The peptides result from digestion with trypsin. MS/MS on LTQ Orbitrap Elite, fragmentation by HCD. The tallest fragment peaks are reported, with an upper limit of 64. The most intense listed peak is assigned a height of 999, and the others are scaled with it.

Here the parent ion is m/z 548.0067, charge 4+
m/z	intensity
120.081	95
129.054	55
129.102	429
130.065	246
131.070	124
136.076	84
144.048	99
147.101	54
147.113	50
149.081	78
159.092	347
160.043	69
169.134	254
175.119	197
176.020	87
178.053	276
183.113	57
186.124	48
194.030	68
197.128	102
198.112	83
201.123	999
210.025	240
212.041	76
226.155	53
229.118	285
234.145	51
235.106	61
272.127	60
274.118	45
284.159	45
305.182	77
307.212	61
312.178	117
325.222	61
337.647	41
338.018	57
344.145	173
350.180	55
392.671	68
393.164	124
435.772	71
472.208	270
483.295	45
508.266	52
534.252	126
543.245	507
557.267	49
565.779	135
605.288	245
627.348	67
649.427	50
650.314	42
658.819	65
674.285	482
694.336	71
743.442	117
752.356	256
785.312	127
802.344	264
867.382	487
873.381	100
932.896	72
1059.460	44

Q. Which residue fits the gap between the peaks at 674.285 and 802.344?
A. The difference is 128.059, which corresponds to glutamine (Q), residue mass 128.059.

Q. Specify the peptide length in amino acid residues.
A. It has 19 residues.

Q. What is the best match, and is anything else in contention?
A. {"KPVSASGKEMDWAQMAC(cam)HR": "99%"}

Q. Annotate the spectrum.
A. 543.245 is y4, 674.285 is y5, 159.092 is immonium W, 472.208 is y3, 802.344 is y6, 175.119 is y1, 565.779 is b11 2+, 785.312 is y6-NH3, 393.164 is y6-NH3 2+, 312.178 is y2, 873.381 is y7, 932.896 is y16 2+, 694.336 is b13 2+, 627.348 is b7, 658.819 is b12 2+, 325.222 is b3, 307.212 is b3-H2O, 272.127 is y4 2+, 226.155 is b2, 508.266 is b10 2+, 557.267 is b11-NH3 2+, 284.159 is int(PVS), 483.295 is b5, 1059.460 is y8, 337.647 is y5 2+

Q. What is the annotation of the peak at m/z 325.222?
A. That peak, m/z 325.222, is b3: the first 3 residues (KPV), charge 1+.

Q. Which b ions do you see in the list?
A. b2, b3, b5, b7, b10, b11, b12 and b13.

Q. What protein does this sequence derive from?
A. Nonsense-mediated mRNA decay factor SMG5 (Smg5, Q6ZPY2), residues 155 to 173.